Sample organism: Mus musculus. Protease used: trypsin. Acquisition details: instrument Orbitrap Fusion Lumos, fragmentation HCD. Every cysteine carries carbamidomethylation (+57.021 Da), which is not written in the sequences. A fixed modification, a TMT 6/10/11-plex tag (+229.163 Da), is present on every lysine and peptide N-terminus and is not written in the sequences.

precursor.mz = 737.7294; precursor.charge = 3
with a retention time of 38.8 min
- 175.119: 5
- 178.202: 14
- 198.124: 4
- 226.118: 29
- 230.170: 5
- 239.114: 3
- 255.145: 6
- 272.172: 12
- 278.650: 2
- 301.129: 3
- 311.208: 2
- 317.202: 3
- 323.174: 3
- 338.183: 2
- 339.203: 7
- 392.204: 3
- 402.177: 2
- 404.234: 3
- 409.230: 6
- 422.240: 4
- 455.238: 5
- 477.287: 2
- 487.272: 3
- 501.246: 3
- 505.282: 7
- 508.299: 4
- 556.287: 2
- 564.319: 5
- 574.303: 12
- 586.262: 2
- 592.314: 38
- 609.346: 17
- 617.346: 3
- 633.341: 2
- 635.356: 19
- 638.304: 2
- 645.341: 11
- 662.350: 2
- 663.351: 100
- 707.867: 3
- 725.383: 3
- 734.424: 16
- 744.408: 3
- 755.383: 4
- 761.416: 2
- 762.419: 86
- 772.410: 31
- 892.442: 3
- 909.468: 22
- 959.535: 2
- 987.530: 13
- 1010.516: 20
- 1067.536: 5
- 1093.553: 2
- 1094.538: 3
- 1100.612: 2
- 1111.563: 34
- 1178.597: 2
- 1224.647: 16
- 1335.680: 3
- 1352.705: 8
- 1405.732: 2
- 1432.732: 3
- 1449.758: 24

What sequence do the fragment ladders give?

Precursor neutral mass is 2210.166 Da (m/z 737.7294, charge state 3+).

Here is the y series, read from the C-terminus and starting from water plus a proton (19.018):
y1 175.119: +156.101 = R
y2 272.172: +97.053 = P
y3 409.230: +137.058 = H
y4 508.299: +99.069 = V
y5 609.346: +101.047 = T
y6 772.410: +163.064 = Y
y7 909.468: +137.058 = H
y8 1010.516: +101.048 = T
y9 1111.563: +101.047 = T
y10 1224.647: +113.084 = L/I
y11 1352.705: +128.058 = Q
y12 1449.758: +97.053 = P
Delta (MH+ - last y): 761.42 = a gap of unknown composition

Reading from the N-terminal end, the b series starts at a proton (1.007):
b1 317.202: +316.195 = S with the terminal +229.16
b2 404.234: +87.032 = S
b3 505.282: +101.048 = T
b4 592.314: +87.032 = S
b5 663.351: +71.037 = A
b6 762.419: +99.068 = V
b8 987.530: +225.111 = tentatively P + Q, order unknown
b9 1100.612: +113.082 = L/I

The match is the peptide SSTSAVPQITTHYTVHPR. Its calculated mass is 2210.165 Da. The masses do not tell L from I, so that choice is not read from the ladders.

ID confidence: 99%
Interpreted peaks: 175.119 (y1), 272.172 (y2), 409.230 (y3), 508.299 (y4), 609.346 (y5), 772.410 (y6), 909.468 (y7), 455.238 (y7^2), 1010.516 (y8), 1111.563 (y9), 556.287 (y9^2), 1224.647 (y10), 1352.705 (y11), 1449.758 (y12), 725.383 (y12^2), 317.202 (b1), 404.234 (b2), 505.282 (b3), 592.314 (b4), 663.351 (b5), 762.419 (b6), 987.530 (b8), 1100.612 (b9), 255.145 (y2-NH3), 392.204 (y3-NH3), 755.383 (y6-NH3), 892.442 (y7-NH3), 1093.553 (y9-H2O), 1094.538 (y9-NH3), 1335.680 (y11-NH3), 1432.732 (y12-NH3), 487.272 (b3-H2O), 574.303 (b4-H2O), 645.341 (b5-H2O), 744.408 (b6-H2O), 477.287 (a3), 564.319 (a4), 635.356 (a5), 734.424 (a6), 959.535 (a8), 198.124 (int PQ-CO), 226.118 (int PQ), 239.114 (int TH), 301.129 (int HY), 338.183 (int TVH), 339.203 (int PQI), 402.177 (int THY), 501.246 (int HYTV), 230.170 (cleaved tag)